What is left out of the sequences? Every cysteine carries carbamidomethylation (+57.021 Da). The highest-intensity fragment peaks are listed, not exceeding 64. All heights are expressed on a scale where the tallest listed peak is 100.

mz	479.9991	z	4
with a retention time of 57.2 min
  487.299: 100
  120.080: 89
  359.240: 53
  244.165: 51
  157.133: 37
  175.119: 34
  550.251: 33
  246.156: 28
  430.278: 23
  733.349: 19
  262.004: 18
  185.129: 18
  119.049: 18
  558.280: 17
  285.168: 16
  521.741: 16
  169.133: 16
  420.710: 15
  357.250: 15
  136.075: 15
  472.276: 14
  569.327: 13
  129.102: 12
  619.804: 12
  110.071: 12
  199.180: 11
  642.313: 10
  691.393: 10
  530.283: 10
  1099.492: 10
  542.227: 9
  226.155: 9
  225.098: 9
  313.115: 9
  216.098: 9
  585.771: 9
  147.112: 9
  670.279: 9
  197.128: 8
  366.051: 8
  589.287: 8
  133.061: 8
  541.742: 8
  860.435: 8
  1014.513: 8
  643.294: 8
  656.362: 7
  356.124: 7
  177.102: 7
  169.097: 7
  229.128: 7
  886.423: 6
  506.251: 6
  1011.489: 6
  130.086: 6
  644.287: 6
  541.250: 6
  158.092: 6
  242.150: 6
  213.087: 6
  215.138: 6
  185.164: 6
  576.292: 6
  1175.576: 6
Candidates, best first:
1. LAPVSHHPANSDGFGALAR (0.99)
Modifications: none
Monoisotopic mass: 1915.9653 Da
Intensity explained: 50%
Bond coverage: 9 of 18
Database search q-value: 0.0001
Source protein: Uncharacterized NTE family protein Rv2565 (Rv2565, P9WIY7)
Peak labels:
  487.299: 100 = y5
  120.080: 89 = imm(F)
  359.240: 53 = y3
  244.165: 51 = ?
  157.133: 37 = a2
  175.119: 34 = y1
  550.251: 33 = ?
  246.156: 28 = y2
  430.278: 23 = y4
  733.349: 19 = ?
  262.004: 18 = ?
  185.129: 18 = b2
  119.049: 18 = ?
  558.280: 17 = PVSHH internal
  285.168: 16 = ?
  521.741: 16 = ?
  169.133: 16 = PV-CO internal
  420.710: 15 = ?
  357.250: 15 = ?
  136.075: 15 = ?
  472.276: 14 = ?
  569.327: 13 = ?
  129.102: 12 = ?
  619.804: 12 = ?
  110.071: 12 = imm(H)
  199.180: 11 = ?
  642.313: 10 = b13^2+
  691.393: 10 = y7
  530.283: 10 = ?
  1099.492: 10 = ?
  542.227: 9 = ?
  226.155: 9 = ?
  225.098: 9 = SH internal
  313.115: 9 = ?
  216.098: 9 = ?
  585.771: 9 = ?
  147.112: 9 = ?
  670.279: 9 = ?
  197.128: 8 = PV internal
  366.051: 8 = ?
  589.287: 8 = ?
  133.061: 8 = ?
  541.742: 8 = ?
  860.435: 8 = ?
  1014.513: 8 = ?
  643.294: 8 = ?
  656.362: 7 = ?
  356.124: 7 = ?
  177.102: 7 = ?
  169.097: 7 = AP internal
  229.128: 7 = y2-NH3
  886.423: 6 = ?
  506.251: 6 = ?
  1011.489: 6 = ?
  130.086: 6 = ?
  644.287: 6 = ?
  541.250: 6 = ?
  158.092: 6 = y1-NH3
  242.150: 6 = GAL internal
  213.087: 6 = ?
  215.138: 6 = ?
  185.164: 6 = ?
  576.292: 6 = ?
  1175.576: 6 = y12

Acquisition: Sample organism: Mycobacterium tuberculosis H37Rv. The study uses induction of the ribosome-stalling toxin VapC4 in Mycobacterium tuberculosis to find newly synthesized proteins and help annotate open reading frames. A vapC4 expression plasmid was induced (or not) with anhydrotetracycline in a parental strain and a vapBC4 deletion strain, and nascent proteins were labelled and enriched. Protease: trypsin. Tandem mass spectra were obtained on Orbitrap Eclipse.